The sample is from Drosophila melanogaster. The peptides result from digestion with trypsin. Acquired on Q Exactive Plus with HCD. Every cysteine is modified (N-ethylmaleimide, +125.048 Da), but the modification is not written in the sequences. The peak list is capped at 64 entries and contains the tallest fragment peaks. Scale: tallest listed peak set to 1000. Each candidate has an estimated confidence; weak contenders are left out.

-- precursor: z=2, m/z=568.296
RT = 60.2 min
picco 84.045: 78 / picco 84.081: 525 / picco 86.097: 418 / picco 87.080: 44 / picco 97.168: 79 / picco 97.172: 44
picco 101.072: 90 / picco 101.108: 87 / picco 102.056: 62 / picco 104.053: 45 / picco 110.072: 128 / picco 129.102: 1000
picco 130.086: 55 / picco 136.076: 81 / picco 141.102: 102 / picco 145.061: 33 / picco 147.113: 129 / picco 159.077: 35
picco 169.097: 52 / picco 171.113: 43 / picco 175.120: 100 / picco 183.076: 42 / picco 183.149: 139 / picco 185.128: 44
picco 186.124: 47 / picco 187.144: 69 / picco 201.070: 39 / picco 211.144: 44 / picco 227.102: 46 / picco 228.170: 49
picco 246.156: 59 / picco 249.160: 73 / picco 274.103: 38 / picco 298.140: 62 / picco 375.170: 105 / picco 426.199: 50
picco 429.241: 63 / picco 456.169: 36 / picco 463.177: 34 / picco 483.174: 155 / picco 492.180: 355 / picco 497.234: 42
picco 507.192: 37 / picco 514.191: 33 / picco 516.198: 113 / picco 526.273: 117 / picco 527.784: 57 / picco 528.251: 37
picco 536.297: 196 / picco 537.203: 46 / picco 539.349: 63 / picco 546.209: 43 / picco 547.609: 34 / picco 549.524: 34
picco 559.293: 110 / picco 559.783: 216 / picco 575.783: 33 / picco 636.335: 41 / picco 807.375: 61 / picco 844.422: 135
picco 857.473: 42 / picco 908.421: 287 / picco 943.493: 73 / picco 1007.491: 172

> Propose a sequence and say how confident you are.
KVTTM[Oxidation]ALCK, secure

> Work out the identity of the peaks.
84.08 (imm. K-17), 86.10 (imm. L/I), 101.11 (a1), 104.05 (imm. M), 129.10 (y1-18), 130.09 (y1-17), 147.11 (y1), 211.14 (b2-17), 228.17 (b2), 375.17 (y2), 536.30 (precursor-64(2+)), 559.29 (y4), 559.78 (precursor-17(2+)), 807.38 (y6), 844.42 (y7-64), 908.42 (y7), 943.49 (y8-64), 1007.49 (y8)